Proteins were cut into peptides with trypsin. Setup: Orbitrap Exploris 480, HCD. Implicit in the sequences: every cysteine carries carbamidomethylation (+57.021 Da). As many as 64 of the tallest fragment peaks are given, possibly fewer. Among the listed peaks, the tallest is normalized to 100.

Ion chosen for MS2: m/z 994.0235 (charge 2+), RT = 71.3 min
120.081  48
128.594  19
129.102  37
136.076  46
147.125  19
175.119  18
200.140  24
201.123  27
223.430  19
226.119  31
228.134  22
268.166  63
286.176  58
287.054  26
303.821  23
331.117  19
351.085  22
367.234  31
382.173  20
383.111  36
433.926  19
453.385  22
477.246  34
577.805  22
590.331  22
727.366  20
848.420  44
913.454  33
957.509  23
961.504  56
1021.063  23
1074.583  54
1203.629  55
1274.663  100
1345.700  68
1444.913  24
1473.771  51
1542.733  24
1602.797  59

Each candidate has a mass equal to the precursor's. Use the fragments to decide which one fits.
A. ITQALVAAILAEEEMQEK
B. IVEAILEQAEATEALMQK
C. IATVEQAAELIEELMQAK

Result: C, IATVEQAAELIEELMQAK. Matched b and y ions: 0 for A, 1 for B and 12 for C.

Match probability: 0.99
Peak labels: 1274.663 = y11, 1345.700 = y12, 268.166 = b3-H2O, 1602.797 = y14, 286.176 = b3, 961.504 = y8, 1203.629 = y10, 1074.583 = y9, 1473.771 = y13, 848.420 = y7, 129.102 = y1-H2O, 477.246 = y4, 913.454 = b9, 367.234 = b4-H2O, 201.123 = y2-NH3, 200.140 = y2-H2O, 590.331 = y5